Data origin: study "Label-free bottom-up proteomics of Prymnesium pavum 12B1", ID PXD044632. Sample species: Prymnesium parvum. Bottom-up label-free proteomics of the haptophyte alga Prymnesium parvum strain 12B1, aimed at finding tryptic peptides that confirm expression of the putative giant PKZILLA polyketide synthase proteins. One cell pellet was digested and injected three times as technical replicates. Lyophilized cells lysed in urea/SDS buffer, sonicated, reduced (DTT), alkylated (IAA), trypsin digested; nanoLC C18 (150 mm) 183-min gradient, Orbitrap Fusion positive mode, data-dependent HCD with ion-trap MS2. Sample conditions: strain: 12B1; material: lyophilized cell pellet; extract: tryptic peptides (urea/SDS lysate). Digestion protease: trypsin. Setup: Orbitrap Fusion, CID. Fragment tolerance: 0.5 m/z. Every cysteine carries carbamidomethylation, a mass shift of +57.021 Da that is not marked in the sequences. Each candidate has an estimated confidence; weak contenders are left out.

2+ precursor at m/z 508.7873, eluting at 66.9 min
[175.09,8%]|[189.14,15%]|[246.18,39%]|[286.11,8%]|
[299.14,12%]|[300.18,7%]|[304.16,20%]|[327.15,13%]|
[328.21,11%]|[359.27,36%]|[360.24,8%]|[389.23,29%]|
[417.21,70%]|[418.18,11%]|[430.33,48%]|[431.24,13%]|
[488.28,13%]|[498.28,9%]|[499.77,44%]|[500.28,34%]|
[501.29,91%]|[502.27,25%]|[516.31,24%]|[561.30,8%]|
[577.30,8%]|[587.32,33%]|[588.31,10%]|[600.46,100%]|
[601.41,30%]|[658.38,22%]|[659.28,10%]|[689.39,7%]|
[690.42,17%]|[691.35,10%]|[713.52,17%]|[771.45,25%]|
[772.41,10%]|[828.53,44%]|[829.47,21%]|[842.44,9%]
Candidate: STDIVAAIAR (0.99)
Mods: none | Theoretical neutral mass: 1015.5662 Da | Mass error: -6.1 ppm | Bond coverage: 8 of 9 | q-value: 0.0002 | Source protein: NADH dehydrogenase [ubiquinone] flavoprotein 1, mitochondrial (AB1Y20_008439, A0AB34IT19) | Order not fixed by the main ion series: S1-T2
Peak assignments: 175.09 y1; 246.18 y2; 359.27 y3; 430.33 y4; 501.29 y5; 600.46 y6; 713.52 y7; 828.53 y8; 189.14 b2; 304.16 b3; 417.21 b4; 516.31 b5; 587.32 b6; 658.38 b7; 771.45 b8; 842.44 b9; 286.11 b3-H2O; 498.28 b5-H2O; 389.23 a4; 488.28 a5; 499.77 parent-H2O(2+); 360.24 y3 M+1; 418.18 b4 M+1; 431.24 y4 M+1; 502.27 y5 M+1; 588.31 b6 M+1; 601.41 y6 M+1; 659.28 b7 M+1; 772.41 b8 M+1; 829.47 y8 M+1